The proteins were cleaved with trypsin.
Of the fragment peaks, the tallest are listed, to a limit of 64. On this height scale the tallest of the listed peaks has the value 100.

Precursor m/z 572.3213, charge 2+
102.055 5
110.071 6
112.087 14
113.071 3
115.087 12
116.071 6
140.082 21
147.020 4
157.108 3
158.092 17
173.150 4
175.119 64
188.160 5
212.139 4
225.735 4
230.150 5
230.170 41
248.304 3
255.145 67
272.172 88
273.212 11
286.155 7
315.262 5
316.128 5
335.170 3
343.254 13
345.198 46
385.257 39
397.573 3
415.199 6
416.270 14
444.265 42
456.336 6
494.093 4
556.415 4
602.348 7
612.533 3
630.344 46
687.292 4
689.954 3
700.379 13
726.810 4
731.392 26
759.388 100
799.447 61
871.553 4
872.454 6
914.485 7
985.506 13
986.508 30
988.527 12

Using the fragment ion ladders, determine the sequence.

The precursor appears at m/z 572.3213 with charge 2+; its neutral mass is 1142.628 Da.

Stepping through the y ions from the C-terminus, beginning from water plus a proton (19.018):
y1 175.119: +156.101 = R
y2 272.172: +97.053 = P
y3 385.257: +113.085 = L/I
y5 700.379: +315.122 = perhaps E + W (order unknown)
y6 799.447: +99.068 = V
The gap from the last y ion to the whole peptide (MH+) is 344.19, which corresponds to D with the terminal +229.16

b-ion ladder, read starting at the N-terminus, from a single proton (1.007):
b1 345.198: +344.191 = D with the terminal +229.16
b2 444.265: +99.067 = V
b3 630.344: +186.079 = W
b4 759.388: +129.044 = E
Taking water and the last b ion from MH+ leaves 366.24 = an unresolved gap

Sequence matched: (+229.16)-DVWEIPR (theoretical mass 1142.629 Da). The mass differences alone cannot distinguish L from I.

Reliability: near certain, 99%
Peak identities: {"imm. E": 102.055, "imm. R-NH3": 112.087, "y_1-H2O": 157.108, "y_1-NH3": 158.092, "y_1": 175.119, "whole tag": 230.170, "y_2-NH3": 255.145, "y_2": 272.172, "internal-VW": 286.155, "internal-WE": 316.128, "b_1": 345.198, "y_3": 385.257, "internal-VWE": 415.199, "a_2": 416.270, "b_2": 444.265, "a_3": 602.348, "b_3": 630.344, "y_5": 700.379, "a_4": 731.392, "b_4": 759.388, "y_6": 799.447}